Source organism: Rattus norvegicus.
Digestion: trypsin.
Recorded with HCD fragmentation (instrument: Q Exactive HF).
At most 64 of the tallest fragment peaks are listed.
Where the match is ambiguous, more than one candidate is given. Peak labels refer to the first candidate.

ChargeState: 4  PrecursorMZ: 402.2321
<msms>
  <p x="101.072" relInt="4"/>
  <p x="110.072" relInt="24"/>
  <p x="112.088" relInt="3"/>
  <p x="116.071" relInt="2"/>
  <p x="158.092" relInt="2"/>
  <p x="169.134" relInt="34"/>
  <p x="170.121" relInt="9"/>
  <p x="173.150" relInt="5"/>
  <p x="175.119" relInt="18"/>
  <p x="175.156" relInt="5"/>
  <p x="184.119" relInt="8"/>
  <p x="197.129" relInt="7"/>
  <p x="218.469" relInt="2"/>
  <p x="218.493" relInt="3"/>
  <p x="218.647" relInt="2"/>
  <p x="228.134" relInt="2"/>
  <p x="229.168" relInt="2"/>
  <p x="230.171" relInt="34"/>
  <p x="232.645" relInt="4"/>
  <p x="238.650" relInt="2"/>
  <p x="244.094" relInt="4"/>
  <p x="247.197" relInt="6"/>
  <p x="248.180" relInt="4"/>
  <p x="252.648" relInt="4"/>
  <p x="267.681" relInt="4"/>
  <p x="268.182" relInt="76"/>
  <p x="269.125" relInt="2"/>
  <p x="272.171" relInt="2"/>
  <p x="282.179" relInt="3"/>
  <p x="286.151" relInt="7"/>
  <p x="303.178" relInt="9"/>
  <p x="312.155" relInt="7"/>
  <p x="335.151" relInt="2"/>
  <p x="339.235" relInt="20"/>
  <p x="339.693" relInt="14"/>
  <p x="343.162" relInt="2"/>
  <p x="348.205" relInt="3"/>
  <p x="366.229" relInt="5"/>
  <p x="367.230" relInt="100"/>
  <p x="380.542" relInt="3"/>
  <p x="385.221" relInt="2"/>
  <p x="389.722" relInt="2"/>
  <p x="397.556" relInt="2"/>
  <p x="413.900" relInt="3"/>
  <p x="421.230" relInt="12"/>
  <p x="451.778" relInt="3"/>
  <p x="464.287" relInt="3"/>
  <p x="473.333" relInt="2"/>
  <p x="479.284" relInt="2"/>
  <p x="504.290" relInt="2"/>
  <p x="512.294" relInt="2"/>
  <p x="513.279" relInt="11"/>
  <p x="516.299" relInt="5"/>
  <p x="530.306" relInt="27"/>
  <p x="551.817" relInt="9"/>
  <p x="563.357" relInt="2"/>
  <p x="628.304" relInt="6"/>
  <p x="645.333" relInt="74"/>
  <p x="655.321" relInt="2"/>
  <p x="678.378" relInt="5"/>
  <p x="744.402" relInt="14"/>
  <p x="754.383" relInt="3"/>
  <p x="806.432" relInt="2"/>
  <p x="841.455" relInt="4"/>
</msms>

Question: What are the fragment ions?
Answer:
175.119 y1 +R
272.171 y2 +P
451.778 y5^2+ +C[Carbamidomethyl]LK[TMT6plex]
516.299 y6^2+ +E
551.817 y7^2+ +A
413.900 y8^3+ +H
367.230 b1 +[TMT6plex]-H
184.119 b1^2+
504.290 b2 +H
252.648 b2^2+
158.092 y1-NH3
339.235 a1
110.072 immonium H
112.088 immonium R-NH3
230.171 whole tag

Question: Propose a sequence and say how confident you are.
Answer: [TMT6plex]-HHAEC[Carbamidomethyl]LK[TMT6plex]PR
Match confidence: 0.99

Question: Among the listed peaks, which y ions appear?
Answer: y1, y2, y5, y6, y7 and y8.

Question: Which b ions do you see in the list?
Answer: b1 and b2.

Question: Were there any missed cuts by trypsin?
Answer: It has none.